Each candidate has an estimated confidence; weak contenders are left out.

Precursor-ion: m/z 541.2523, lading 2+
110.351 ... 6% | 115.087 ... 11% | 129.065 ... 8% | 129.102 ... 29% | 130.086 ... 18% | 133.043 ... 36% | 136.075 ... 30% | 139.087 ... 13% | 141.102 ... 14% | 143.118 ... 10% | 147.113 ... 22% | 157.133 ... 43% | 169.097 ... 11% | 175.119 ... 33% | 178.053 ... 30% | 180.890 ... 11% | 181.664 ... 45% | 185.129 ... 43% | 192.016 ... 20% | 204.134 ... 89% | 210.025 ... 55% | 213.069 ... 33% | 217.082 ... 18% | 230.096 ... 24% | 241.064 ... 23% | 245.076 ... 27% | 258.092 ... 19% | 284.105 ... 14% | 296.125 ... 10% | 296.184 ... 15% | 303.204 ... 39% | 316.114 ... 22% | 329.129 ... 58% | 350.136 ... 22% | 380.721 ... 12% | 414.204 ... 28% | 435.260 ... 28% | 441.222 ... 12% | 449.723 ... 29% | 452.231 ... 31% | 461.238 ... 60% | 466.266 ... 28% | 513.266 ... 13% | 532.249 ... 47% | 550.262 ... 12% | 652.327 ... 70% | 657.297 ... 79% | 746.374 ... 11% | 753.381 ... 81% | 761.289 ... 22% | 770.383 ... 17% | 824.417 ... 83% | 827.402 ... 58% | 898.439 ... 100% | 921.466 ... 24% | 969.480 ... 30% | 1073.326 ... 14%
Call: C[Carbamidomethyl]PATGEYVGK
Confidence: 99%
Other candidates: n/a
Modifications: carbamidomethylation on C1
Theoretical neutral mass: 1080.4910 Da
Error: -0.9 ppm
Bond coverage: 8 of 9
Species: Mycobacterium tuberculosis
Neutral mass: 1080.490 Da
Order not fixed by the main ion series: G5-E6
Peak labels: 204.134 -> y2 | 824.417 -> y8 | 753.381 -> y7 | 652.327 -> y6 | 461.238 -> y9++ | 329.129 -> b3 | 532.249 -> precursor-H2O++ | 303.204 -> y3 | 133.043 -> a1 | 452.231 -> y9-H2O++ | 136.075 -> Y immonium | 129.102 -> y1-H2O | 466.266 -> y4 | 230.096 -> a2 | 921.466 -> y9 | 761.289 -> b7-H2O | 350.136 -> int. GEY | 147.113 -> y1 | 258.092 -> b2 | 130.086 -> y1-NH3 | 141.102 -> int. PA-CO | 169.097 -> int. PA
Likely interfering peptide: LAAGISEHER (2+), giving 175.119 -> y1 | 185.129 -> b2 | 441.222 -> y3 | 657.297 -> y5 | 770.383 -> y6 | 827.402 -> y7 | 898.439 -> y8 | 969.480 -> y9

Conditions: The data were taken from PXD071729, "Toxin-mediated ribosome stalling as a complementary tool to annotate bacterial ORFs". The biological source of the sample is Mycobacterium tuberculosis H37Rv. Proteolysis was carried out with trypsin. The instrument in this experiment was Orbitrap Eclipse.